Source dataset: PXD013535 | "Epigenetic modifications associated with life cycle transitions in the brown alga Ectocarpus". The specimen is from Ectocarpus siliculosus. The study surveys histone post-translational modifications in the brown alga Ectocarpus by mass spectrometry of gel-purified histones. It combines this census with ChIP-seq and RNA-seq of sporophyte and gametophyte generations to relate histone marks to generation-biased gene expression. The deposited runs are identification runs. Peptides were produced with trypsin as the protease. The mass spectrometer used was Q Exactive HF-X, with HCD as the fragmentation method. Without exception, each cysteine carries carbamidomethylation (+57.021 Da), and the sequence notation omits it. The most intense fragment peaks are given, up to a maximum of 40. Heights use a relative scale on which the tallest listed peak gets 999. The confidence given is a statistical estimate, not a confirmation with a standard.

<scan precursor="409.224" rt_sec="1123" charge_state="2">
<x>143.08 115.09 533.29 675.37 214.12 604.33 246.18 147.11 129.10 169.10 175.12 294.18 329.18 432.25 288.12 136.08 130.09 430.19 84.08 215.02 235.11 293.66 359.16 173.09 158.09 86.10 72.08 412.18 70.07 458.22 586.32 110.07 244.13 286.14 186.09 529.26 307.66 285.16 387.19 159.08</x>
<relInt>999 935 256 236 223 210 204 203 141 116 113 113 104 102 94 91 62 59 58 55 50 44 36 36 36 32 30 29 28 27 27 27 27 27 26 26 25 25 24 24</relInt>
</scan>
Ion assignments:
* 147.11 = y1 +K
* 246.18 = y2 +V
* 432.25 = y4 +GE
* 533.29 = y5 +T
* 604.33 = y6 +A
* 675.37 = y7 +A
* 143.08 = b2 +AA
* 214.12 = b3 +A
* 285.16 = b4 +A
* 129.10 = y1-H2O
* 130.09 = y1-NH3
* 586.32 = y6-H2O
* 293.66 = y6-H2O++
* 329.18 = y7-H2O++
* 115.09 = a2
* 159.08 = int. TG
* 173.09 = int. AT
* 244.13 = int. AAT
* 286.14 = int. GEV
* 288.12 = int. TGE
* 359.16 = int. ATGE
* 387.19 = int. TGEV
* 72.08 = imm. V
* 84.08 = imm. K-NH3
Hits:
1. AAAATGEVK [99%]
Theoretical neutral mass: 816.4341 Da | Taxon: Ectocarpus siliculosus | Order not shown by the fragments: G6-E7